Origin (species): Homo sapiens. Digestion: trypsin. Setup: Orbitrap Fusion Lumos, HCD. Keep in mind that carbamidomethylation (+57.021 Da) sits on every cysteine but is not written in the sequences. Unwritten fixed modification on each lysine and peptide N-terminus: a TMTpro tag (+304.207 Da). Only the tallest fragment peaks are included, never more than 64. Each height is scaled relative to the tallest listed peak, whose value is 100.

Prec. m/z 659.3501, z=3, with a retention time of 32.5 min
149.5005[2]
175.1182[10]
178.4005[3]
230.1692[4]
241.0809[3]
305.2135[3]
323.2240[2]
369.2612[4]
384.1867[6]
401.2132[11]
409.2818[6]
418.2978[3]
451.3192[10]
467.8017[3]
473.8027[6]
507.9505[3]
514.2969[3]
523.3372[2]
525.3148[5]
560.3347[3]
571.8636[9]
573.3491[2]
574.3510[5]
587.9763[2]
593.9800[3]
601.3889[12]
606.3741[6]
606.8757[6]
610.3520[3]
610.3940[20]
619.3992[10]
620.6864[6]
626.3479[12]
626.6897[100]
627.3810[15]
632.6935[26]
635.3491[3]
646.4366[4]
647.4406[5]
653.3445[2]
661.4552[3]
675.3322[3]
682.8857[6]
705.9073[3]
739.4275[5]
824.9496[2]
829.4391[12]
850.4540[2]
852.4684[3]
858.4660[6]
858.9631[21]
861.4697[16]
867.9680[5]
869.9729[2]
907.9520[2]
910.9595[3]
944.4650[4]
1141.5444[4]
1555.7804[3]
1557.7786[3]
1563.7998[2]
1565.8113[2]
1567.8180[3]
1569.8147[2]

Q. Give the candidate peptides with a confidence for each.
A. KQS[+79.9663]DSDLIPER 0.99

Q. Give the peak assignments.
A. y(1) at 175.1182; y(3) at 401.2132; y(4) at 514.2969; y(5) at 627.3810; y(7) at 829.4391; y(8) at 944.4650; b(1)^2 at 369.2612; b(6)^2 at 675.3322; y(3)-NH3 at 384.1867; y(5)-NH3 at 610.3520; y(10)-H3PO4 at 1141.5444; b(3)-H3PO4^2 at 467.8017; b(4)-H3PO4^2 at 525.3148; b(6)-H3PO4^2 at 626.3479; b(7)-H3PO4^2 at 682.8857; b(8)-H3PO4^2 at 739.4275; b(10)-H3PO4^2 at 852.4684; precursor-H3PO4^3 at 626.6897; precursor-H2O^3 at 653.3445; tag ion at 305.2135

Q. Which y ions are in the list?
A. y1, y3, y4, y5, y7 and y8.